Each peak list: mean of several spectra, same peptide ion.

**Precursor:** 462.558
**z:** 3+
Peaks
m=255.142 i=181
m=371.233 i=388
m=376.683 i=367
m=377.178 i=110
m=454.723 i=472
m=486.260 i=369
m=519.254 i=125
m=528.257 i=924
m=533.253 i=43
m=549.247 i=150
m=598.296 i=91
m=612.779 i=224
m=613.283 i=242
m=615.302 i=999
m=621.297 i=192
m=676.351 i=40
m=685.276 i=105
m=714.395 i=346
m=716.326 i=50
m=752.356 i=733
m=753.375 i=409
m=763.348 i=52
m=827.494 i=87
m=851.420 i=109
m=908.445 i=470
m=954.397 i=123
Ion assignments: 255.14 (y2-NH3+) | 371.23 (y3+) | 376.68 (y6++) | 377.18 (b7-H2O++) | 454.72 (y8++) | 486.26 (y4+) | 519.25 (y9-H2O++) | 528.26 (y9++) | 612.78 (y10-NH3++) | 613.28 (y10-NH3++ isotope) | 615.30 (y5+) | 621.30 (y10++) | 752.36 (y6+) | 851.42 (y7+) | 908.45 (y8+)
Candidate peptides: {"GSWFGVHEDVPR": 0.99}
Modified residues: none
Formula: C63H88N18O18
Bonds covered: 8 of 11
Order not shown by the fragments: G1-S2, V10-R12

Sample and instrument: Sample from Zea mays. Fragmentation used: CID.